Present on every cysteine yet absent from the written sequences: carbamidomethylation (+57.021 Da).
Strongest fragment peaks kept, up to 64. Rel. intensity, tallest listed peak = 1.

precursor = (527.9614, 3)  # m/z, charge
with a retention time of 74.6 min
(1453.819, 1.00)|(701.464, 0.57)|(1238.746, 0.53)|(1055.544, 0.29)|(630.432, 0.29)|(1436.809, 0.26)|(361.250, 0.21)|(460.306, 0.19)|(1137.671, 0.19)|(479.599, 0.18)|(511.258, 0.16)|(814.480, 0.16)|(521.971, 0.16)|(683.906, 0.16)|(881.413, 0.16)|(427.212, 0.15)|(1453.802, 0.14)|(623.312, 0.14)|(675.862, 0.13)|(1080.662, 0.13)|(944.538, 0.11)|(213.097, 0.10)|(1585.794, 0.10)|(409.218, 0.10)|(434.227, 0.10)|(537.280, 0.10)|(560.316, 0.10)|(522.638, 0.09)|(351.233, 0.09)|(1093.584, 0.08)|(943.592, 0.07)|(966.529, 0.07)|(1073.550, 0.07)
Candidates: {"GASQTGHEIAGIVTLK": "highly likely"}
Molecular formula: C68H116N20O23 | Theoretical neutral mass: 1580.8522 Da | Error: +6.4 ppm | Explained intensity: 38%
Peak identities:
mz,ion
351.23,y7²⁺
361.25,y3
460.31,y4
630.43,y6
683.91,y13²⁺
701.46,y7
881.41,b9
943.59,y9
1080.66,y10
1137.67,y11
1436.81,y14-NH3
1453.80,y14

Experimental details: Sample origin: Xenopus laevis. Experimental condition: material: chromatin immunoprecipitate from sperm nuclei replicated in egg extract; extract: formaldehyde cross-linked chromatin immunoprecipitation, in-gel tryptic digest. The digesting enzyme was trypsin. Source instrument: TripleTOF 4600.